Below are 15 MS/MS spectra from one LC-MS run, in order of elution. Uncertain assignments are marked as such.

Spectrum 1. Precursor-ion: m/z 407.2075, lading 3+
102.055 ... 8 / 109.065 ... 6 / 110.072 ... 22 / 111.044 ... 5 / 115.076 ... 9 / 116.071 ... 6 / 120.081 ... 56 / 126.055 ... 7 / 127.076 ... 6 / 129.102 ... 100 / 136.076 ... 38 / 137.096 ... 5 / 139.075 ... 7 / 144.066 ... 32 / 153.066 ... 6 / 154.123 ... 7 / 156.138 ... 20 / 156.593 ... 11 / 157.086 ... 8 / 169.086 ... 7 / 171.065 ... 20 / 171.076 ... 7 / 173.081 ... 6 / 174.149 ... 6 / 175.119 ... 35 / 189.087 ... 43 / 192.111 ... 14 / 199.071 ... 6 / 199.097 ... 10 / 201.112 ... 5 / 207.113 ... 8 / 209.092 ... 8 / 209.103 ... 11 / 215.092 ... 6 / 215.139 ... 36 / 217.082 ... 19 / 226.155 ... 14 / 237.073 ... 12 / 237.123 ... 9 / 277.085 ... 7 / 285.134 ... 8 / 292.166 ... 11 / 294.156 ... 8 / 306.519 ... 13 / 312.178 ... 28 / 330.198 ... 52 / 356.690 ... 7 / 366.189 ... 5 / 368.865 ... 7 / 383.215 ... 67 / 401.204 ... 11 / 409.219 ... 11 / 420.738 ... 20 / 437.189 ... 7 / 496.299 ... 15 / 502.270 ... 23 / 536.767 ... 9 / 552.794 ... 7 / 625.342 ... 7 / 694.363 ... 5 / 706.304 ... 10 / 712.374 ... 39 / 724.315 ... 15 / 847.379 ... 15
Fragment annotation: no assignments
Potential peptides: no reliable match

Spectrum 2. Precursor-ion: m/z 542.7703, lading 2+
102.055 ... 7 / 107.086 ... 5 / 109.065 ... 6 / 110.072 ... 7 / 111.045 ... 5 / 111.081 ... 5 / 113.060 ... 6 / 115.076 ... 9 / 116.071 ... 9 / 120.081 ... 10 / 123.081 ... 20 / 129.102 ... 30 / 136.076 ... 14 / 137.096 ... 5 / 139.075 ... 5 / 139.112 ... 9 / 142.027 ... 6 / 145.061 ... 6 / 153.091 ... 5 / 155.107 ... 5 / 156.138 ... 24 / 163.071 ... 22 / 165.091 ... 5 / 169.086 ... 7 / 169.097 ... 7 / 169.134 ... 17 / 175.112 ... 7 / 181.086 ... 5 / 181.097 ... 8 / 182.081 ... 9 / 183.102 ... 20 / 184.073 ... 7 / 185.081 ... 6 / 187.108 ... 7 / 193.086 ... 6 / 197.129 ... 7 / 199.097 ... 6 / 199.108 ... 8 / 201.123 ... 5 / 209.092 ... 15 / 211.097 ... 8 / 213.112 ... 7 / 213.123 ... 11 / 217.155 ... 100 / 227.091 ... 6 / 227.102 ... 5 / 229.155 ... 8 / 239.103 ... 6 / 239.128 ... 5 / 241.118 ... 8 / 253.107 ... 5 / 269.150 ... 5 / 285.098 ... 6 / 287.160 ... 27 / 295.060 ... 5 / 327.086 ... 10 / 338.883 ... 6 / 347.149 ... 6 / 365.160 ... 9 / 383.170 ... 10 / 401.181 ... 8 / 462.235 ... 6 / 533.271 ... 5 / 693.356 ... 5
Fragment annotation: 102.055: a_1, 145.061: y_2-H2O, 163.071: y_2, 199.108: a_2, 209.092: b_2-H2O, 227.102: b_2, 462.235: b_5-H2O, 533.271: b_6-H2O, 693.356: b_8
Potential peptides:
1. EPPVGAAAAGTSG	0.85

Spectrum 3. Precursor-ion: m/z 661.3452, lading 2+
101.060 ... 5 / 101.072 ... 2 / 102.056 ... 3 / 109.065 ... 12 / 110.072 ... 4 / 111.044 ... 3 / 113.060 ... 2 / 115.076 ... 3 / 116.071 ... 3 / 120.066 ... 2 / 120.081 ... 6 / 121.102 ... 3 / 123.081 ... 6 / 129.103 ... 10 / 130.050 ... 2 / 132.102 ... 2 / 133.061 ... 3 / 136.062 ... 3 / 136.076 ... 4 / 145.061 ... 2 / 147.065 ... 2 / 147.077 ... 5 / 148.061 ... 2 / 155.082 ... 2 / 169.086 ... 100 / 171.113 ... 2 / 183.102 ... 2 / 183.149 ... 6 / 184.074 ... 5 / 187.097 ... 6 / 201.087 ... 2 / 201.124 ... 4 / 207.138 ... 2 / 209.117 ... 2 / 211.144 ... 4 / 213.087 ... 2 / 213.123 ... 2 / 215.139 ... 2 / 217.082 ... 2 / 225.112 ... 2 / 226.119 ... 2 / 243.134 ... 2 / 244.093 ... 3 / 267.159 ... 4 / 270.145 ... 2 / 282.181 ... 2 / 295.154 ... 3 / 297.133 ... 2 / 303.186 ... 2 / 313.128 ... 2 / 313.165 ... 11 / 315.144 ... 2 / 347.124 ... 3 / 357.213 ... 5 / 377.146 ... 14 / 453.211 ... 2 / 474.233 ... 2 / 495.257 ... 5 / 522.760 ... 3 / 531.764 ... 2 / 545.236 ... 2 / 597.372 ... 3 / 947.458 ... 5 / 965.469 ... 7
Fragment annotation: 101.072: immonium Q, 147.077: y_2, 270.145: b_3, 357.213: y_4, 495.257: b_5, 947.458: b_11-H2O, 965.469: b_11
Potential peptides:
1. APTPQPGTGGTPLAG	0.85

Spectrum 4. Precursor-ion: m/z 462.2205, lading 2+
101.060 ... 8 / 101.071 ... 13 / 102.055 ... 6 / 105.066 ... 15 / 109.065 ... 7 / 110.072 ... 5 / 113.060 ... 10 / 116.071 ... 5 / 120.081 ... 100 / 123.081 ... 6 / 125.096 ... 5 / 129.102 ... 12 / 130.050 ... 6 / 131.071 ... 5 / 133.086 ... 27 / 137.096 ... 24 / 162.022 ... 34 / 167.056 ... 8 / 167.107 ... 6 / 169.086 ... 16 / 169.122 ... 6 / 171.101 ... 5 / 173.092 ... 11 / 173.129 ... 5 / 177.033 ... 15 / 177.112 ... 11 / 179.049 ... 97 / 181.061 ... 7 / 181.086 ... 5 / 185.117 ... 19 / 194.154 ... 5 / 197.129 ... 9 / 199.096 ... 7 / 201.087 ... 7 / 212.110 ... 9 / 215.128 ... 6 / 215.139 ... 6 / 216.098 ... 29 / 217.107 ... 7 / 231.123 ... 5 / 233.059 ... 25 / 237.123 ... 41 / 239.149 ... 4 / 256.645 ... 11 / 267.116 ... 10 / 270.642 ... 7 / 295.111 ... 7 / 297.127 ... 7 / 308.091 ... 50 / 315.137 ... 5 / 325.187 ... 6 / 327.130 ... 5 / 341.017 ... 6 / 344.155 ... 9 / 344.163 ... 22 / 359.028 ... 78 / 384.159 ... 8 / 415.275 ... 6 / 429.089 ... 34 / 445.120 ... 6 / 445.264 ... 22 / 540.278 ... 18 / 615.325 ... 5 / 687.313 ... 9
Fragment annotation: no assignments
Potential peptides: no confident match

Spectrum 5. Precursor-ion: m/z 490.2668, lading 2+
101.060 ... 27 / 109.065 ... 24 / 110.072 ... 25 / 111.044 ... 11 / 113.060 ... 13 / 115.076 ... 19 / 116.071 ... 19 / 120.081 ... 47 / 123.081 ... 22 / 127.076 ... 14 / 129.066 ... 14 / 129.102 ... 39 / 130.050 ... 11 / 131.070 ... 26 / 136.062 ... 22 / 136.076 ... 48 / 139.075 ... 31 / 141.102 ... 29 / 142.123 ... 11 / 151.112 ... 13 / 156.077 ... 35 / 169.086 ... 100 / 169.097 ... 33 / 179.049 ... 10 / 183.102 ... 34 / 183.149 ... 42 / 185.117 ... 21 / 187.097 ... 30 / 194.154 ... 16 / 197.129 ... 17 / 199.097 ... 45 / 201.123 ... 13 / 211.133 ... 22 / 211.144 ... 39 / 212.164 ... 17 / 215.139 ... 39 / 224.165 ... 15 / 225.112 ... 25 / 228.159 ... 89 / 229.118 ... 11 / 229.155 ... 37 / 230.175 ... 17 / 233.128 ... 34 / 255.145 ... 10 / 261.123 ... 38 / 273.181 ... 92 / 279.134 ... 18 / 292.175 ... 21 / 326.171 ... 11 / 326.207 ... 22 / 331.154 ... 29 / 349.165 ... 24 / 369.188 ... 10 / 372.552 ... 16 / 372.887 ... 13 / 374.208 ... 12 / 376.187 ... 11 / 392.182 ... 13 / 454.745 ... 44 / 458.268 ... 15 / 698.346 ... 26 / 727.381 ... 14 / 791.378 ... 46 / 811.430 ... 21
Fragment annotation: 110.072: immonium H, 141.102: a_2, 156.077: y_1, 169.097: b_2, 233.128: y_4-NH3 2+, 255.145: y_2, 369.188: y_3, 454.745: y_8 2+, 698.346: y_6, 811.430: y_7
Potential peptides:
1. APLDTINVH	0.95

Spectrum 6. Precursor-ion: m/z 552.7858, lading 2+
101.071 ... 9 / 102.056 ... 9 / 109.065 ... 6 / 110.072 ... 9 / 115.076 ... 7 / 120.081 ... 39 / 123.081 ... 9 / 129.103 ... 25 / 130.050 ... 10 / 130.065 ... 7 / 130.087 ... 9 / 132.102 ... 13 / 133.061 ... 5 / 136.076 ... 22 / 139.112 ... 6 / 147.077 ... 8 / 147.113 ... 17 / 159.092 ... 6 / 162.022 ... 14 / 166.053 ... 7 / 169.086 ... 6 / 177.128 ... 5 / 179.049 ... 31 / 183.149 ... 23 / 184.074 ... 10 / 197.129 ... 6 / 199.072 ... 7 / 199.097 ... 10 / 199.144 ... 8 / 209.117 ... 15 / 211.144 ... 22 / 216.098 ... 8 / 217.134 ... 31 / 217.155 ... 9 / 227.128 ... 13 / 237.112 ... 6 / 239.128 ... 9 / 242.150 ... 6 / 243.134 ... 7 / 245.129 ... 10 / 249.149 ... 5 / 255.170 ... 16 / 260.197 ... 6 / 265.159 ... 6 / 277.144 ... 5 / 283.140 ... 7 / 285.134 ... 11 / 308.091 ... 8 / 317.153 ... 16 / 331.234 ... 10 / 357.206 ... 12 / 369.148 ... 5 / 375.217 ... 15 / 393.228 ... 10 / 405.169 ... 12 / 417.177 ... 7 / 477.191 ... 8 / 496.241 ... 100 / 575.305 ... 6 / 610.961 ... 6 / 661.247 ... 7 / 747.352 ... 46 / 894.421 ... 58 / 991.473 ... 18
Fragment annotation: no assignments
Potential peptides: no peptide assigned

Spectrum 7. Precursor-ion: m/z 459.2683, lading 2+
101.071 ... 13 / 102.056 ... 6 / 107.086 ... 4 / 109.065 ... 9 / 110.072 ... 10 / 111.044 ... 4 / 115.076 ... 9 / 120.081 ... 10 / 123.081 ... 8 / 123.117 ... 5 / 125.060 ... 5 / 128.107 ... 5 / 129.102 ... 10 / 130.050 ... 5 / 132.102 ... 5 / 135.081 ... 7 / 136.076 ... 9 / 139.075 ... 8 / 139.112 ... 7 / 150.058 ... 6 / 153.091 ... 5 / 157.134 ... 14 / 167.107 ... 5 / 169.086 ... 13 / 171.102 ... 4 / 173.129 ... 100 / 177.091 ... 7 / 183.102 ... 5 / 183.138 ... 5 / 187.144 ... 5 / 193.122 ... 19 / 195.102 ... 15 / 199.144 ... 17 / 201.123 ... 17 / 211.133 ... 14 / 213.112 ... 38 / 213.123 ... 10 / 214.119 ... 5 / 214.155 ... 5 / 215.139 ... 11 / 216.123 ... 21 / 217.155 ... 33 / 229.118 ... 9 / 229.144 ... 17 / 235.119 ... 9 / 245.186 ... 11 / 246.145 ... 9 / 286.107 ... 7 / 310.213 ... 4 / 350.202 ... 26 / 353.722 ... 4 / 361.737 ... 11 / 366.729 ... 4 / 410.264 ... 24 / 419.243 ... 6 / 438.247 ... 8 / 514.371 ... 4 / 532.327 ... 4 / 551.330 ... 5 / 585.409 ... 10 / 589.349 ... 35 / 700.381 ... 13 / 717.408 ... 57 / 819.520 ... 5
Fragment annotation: 101.071: immonium Q, 150.058: y_1, 173.129: a_2, 201.123: b_2, 419.243: y_3, 532.327: y_4, 589.349: y_5, 700.381: y_6-NH3, 717.408: y_6
Potential peptides:
1. SIQGLRIM	0.95

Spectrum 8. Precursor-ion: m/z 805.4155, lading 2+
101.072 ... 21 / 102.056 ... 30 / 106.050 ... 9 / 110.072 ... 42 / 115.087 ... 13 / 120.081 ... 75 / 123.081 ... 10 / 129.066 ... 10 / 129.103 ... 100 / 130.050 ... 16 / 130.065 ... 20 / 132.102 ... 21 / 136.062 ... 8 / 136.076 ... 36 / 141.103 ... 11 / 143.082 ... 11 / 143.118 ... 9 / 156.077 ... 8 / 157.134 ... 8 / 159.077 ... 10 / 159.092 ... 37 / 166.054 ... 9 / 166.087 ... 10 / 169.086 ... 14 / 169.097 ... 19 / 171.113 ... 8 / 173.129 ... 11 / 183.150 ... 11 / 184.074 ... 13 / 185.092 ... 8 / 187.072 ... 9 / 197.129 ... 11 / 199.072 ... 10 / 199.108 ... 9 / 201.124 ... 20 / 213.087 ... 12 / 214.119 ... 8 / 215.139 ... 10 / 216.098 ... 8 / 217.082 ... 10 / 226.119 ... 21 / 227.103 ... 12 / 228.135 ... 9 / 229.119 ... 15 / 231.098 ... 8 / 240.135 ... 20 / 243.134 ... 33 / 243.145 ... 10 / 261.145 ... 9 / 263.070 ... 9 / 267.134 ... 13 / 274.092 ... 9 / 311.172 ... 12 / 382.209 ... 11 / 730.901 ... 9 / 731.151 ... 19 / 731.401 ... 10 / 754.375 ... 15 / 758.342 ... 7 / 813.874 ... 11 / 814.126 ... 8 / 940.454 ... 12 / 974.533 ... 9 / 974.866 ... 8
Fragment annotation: no assignments
Potential peptides: unidentified

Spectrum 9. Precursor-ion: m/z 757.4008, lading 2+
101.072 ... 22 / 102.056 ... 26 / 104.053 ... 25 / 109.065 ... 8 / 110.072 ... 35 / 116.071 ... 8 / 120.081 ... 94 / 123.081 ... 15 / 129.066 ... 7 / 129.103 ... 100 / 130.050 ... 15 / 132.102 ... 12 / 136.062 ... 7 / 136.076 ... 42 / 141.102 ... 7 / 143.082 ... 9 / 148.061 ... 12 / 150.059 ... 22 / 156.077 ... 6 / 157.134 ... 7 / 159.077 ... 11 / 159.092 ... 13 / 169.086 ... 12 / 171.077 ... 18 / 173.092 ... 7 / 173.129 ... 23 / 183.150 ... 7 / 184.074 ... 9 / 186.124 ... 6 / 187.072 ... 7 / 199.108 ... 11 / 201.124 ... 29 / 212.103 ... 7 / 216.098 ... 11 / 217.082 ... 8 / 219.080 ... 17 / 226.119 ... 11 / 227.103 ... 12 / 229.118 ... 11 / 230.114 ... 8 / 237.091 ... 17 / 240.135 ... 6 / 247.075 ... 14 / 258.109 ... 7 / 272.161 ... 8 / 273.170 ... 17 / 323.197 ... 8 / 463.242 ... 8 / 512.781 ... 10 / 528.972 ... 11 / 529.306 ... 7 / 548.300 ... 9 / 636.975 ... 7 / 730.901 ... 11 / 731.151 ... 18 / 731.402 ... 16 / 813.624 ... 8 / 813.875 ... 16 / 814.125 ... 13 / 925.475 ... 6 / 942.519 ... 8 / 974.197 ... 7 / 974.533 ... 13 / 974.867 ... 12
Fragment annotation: no assignments
Potential peptides: unidentified

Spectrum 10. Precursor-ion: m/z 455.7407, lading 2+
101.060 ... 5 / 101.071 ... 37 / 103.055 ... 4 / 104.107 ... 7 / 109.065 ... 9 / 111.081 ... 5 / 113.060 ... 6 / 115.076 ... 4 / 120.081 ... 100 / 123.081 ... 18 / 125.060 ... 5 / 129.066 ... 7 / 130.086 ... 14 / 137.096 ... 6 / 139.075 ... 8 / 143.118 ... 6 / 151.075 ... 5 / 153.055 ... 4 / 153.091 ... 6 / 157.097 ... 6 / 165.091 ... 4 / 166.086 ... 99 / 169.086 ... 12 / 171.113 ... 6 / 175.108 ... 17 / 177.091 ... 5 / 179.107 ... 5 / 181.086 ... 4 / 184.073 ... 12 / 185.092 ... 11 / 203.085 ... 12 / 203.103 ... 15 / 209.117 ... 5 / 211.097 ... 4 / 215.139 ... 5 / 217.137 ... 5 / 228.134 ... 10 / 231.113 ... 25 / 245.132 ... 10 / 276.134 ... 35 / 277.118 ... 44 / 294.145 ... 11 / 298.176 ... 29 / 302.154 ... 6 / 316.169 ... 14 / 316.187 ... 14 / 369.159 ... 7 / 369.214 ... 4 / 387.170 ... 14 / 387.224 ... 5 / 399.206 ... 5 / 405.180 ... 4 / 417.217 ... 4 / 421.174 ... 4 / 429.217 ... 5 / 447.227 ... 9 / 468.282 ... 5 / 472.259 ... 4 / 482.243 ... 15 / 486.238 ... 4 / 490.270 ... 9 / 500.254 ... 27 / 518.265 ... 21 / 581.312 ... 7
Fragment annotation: 101.071: immonium Q, 120.081: immonium F, 143.118: int AV-CO, 166.086: y_1, 171.113: int AV, 175.108: a_2, 185.092: b_2-H2O, 203.085: int MA, 203.103: b_2, 215.139: int TI, 217.137: int IM-CO, 228.134: int VQ, 245.132: int IM, 276.134: y_2-H2O, 277.118: y_2-NH3, 294.145: y_2, 298.176: b_3-H2O, 302.154: int MAV, 316.169: int IMA, 316.187: b_3, 417.217: int TIMA, 429.217: b_4-H2O, 447.227: b_4, 490.270: a_5, 500.254: b_5-H2O, 518.265: b_5
Potential peptides:
1. TTIMAVQF	0.95

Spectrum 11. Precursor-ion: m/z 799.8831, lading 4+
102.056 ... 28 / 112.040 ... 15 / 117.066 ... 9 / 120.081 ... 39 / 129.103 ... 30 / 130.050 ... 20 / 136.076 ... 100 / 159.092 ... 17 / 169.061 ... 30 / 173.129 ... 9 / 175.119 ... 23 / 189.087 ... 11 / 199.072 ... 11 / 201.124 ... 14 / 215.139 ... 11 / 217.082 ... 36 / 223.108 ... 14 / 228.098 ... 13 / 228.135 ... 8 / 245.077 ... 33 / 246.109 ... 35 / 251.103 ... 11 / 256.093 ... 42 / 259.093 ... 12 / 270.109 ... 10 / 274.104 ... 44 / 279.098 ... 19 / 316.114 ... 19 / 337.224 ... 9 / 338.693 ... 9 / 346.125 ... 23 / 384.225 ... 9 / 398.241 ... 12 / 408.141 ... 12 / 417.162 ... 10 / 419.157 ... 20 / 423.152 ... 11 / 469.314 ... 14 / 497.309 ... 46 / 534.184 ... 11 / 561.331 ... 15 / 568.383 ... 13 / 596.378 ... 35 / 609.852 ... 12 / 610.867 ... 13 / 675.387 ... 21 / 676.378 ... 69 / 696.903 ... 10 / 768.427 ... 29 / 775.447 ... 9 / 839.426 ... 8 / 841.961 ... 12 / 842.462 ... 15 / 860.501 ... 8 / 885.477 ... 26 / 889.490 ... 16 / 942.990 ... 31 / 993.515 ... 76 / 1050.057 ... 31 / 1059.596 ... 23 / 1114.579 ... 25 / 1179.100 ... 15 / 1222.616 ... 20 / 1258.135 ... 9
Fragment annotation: no assignments
Potential peptides: unknown

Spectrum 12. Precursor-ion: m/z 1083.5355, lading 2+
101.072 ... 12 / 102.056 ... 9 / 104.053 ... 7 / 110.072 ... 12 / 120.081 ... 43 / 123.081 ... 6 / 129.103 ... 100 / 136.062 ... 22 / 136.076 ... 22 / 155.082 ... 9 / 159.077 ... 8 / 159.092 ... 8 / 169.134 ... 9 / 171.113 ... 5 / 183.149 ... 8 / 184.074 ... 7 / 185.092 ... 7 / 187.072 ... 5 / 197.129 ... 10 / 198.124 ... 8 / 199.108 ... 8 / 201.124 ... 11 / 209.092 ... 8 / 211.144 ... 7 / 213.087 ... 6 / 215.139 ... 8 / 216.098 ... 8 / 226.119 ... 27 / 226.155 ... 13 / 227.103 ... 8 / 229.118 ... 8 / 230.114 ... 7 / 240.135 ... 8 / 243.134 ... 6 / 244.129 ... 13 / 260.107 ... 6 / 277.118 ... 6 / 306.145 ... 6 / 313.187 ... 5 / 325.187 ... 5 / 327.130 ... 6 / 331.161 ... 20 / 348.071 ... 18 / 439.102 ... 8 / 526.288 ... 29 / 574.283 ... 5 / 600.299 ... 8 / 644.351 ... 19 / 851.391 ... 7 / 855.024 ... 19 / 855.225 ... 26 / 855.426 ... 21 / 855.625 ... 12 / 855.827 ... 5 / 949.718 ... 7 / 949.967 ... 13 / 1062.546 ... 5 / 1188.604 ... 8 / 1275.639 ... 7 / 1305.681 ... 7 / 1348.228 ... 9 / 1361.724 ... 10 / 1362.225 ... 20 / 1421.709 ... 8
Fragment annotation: 102.056: immonium E, 104.053: immonium M, 120.081: immonium F, 159.092: immonium W, 216.098: b_2, 306.145: y_2, 327.130: b_4-NH3, 1188.604: y_11, 1275.639: y_12
Potential peptides:
1. TNGAFTGEISPGMIKDLGATW	0.60

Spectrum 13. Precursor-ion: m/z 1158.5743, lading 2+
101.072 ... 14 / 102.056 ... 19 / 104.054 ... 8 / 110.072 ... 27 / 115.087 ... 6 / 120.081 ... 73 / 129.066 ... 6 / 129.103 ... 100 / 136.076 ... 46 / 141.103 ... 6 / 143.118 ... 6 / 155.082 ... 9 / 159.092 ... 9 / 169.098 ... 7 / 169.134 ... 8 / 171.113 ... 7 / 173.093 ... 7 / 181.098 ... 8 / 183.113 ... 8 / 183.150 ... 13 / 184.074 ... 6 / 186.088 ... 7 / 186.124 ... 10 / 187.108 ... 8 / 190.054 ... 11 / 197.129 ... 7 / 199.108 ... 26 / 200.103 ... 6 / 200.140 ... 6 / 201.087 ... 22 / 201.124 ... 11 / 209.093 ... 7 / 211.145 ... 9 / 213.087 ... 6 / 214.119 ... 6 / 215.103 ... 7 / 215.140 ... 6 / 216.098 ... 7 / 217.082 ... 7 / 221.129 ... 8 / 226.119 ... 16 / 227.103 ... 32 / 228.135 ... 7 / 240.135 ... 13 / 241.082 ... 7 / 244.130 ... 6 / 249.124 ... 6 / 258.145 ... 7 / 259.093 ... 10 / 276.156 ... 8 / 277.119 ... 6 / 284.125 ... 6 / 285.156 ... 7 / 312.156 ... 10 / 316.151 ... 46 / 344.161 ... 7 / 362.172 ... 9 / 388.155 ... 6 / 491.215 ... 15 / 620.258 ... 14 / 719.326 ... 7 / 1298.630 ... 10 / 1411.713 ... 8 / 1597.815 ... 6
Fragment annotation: 102.056: immonium E, 120.081: immonium F, 187.108: a_2, 215.103: b_2, 258.145: y_2-H2O, 276.156: y_2, 316.151: int EVS, 344.161: b_3-H2O, 362.172: b_3, 491.215: b_4, 620.258: b_5, 719.326: b_6, 1298.630: y_11, 1411.713: y_12, 1597.815: y_14
Potential peptides:
1. (+42.01)-ATFEEVSVLGFEEFDKAVKE	0.90

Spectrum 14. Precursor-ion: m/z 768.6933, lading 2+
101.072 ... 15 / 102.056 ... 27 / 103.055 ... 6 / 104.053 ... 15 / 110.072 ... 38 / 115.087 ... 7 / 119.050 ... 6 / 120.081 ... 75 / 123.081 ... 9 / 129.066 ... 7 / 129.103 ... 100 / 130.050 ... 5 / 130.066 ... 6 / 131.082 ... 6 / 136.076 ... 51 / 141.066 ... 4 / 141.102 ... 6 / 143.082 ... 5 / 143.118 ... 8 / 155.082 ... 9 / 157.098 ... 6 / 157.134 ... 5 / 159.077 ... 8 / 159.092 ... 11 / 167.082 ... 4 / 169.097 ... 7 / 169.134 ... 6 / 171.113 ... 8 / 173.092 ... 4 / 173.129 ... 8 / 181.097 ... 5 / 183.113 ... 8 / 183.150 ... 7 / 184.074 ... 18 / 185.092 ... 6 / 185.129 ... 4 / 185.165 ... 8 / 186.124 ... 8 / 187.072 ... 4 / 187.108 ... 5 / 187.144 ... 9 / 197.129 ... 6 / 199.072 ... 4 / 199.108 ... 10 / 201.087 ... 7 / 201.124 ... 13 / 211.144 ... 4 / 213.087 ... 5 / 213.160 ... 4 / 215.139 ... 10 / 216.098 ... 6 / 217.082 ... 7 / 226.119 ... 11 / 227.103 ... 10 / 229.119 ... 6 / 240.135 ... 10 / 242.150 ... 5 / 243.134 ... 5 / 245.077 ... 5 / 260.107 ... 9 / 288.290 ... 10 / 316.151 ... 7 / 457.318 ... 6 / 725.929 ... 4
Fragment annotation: no assignments
Potential peptides: no peptide assigned

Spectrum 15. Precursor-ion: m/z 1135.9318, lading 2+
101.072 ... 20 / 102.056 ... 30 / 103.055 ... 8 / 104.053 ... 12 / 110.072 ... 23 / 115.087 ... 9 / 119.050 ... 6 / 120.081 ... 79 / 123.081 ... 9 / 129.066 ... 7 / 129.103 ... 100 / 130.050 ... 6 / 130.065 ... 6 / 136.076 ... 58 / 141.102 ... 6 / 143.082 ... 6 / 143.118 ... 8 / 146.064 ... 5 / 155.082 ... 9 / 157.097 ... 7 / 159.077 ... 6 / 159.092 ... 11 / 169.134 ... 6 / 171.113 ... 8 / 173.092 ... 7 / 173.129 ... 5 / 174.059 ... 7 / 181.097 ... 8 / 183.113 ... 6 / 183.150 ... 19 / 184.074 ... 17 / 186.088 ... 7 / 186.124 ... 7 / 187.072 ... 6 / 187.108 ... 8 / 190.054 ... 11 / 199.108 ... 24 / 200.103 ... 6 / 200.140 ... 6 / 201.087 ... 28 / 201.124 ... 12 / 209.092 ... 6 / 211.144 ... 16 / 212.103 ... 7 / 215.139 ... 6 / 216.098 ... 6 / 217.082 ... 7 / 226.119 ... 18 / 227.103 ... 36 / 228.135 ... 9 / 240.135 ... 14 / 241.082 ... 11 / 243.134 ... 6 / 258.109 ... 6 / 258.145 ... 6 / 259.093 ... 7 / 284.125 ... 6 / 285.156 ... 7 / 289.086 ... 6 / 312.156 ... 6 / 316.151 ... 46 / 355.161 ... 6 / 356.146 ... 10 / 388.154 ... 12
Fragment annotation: no assignments
Potential peptides: unidentified

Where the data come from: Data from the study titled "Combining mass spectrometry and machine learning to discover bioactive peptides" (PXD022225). Sample species: Mus musculus. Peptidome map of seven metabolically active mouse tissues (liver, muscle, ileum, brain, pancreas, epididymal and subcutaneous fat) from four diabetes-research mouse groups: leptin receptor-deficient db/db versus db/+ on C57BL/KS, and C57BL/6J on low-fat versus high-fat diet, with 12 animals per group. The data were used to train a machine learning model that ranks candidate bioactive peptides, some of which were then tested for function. The sample: material: brain; strain: C57BL/KS; genotype: Lepr db/+; health: lean control; time: age 15 weeks. No digest: the peptides were measured without adding a protease. Precursor fragmentation: HCD.